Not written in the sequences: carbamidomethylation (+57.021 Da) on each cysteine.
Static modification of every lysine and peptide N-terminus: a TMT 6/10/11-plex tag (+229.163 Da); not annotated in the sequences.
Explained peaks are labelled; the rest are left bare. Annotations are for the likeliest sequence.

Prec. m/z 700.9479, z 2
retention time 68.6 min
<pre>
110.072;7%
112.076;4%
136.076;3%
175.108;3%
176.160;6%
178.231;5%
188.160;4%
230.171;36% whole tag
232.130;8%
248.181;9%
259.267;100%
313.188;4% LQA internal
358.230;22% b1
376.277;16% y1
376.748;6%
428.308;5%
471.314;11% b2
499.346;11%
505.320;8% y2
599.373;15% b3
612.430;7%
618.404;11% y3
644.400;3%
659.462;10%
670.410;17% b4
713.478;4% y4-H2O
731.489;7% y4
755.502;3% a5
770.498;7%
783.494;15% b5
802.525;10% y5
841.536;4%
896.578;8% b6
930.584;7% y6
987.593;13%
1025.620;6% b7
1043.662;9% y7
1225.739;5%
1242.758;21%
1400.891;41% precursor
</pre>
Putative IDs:
1. QLQALLEK	confident, 99%
Molecular formula: C58[13C]8H115N13[15N]2O17; Share of listed intensity explained: 51%; Bond coverage: 7 of 7; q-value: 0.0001; Species: Bacillus subtilis; Measured neutral mass: 1399.881 Da; Stretches of unproven order: none

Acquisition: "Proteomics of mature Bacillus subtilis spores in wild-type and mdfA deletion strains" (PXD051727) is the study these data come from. This one is from Bacillus subtilis PY79. Recorded for this sample: strain: PY79; material: mature spores; extract: high pH reversed-phase peptide fraction; fraction: 6. Proteolytic enzyme: trypsin. Acquisition was done on Orbitrap Fusion.